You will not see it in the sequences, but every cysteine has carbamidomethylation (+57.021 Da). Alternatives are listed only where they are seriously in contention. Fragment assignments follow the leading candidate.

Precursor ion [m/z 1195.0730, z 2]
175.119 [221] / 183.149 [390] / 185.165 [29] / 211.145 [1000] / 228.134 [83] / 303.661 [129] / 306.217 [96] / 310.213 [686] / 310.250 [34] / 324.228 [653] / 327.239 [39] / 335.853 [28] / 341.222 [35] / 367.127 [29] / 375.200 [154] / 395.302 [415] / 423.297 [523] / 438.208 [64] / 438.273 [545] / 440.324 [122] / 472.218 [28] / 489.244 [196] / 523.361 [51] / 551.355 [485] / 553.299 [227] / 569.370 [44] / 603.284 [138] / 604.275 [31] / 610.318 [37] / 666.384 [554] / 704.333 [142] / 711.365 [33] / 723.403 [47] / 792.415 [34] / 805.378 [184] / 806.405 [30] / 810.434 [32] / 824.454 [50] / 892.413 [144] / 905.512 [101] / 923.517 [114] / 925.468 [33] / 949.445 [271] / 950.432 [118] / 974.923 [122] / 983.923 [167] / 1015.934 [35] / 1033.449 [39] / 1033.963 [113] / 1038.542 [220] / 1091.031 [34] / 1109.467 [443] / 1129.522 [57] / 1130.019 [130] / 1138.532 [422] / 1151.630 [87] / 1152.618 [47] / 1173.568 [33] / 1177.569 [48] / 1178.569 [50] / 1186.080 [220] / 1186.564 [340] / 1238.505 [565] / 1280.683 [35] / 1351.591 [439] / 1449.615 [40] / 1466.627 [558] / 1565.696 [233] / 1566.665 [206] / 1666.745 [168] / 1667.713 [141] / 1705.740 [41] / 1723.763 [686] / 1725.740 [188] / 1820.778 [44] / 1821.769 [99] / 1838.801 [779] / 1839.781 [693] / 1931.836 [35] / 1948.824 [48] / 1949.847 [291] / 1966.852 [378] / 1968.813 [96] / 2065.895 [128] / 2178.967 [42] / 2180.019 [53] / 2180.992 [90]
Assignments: y1 = 175.119, y3 = 375.200, y4 = 489.244, y5 = 603.284, y6 = 704.333, y7 = 805.378, y8 = 892.413, y9 = 949.445, y10 = 1109.467, y11 = 1238.505, y12 = 1351.591, y13 = 1466.627, y14 = 1565.696, y15 = 1666.745, y16 = 1723.763, y17 = 1838.801, y18 = 1966.852, y18 2+ = 983.923, y19 = 2065.895, y19 2+ = 1033.449, y20 = 2178.967, y21 2+ = 1138.532, b2 = 211.145, b3 = 324.228, b4 = 423.297, b5 = 551.355, b6 = 666.384, b7 = 723.403, b8 = 824.454, b9 = 923.517, b10 = 1038.542, b11 = 1151.630, b12 = 1280.683, y4-NH3 = 472.218, y13-NH3 = 1449.615, y16-H2O = 1705.740, y17-H2O = 1820.778, y17-NH3 = 1821.769, y18-H2O = 1948.824, y18-NH3 = 1949.847, y18-H2O 2+ = 974.923, y21-H2O 2+ = 1129.522, y21-NH3 2+ = 1130.019, b3-H2O = 306.217, b9-H2O = 905.512, a2 = 183.149, a4 = 395.302, a5 = 523.361, prec-H2O 2+ = 1186.080, prec-NH3 2+ = 1186.564, int VQ = 228.134, int PLV = 310.213, int LVQ = 341.222, int PLVQ = 438.273, int PLVQN[Deamidated] = 553.299, int PLVQN[Deamidated]G = 610.318
Peptide call: IPLVQN[Deamidated]GTVDIECGSTTNNAER
Conf.: 99%
Calculated monoisotopic mass: 2388.1227 Da
Intensity explained: 84%
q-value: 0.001
Observed mass: 2388.131 Da
Order not shown by the fragments: A20-E21

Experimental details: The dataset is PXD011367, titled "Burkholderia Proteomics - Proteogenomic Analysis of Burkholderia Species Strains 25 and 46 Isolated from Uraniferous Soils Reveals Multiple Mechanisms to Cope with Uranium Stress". The sample is from Burkholderia sp. H5.7(2011). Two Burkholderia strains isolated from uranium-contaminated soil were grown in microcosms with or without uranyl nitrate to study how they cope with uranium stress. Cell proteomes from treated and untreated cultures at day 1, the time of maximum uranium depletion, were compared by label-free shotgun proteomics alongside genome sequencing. Recorded for this sample: strain: SRS-46; genome: SAMN08567954; material: cells; treatment: untreated (no uranium); dose: 0 µM uranium; time: 1 day; medium: 4 M medium with 0.04% yeast extract. The protein sample was treated with trypsin for digestion. Which instrument? Q Exactive.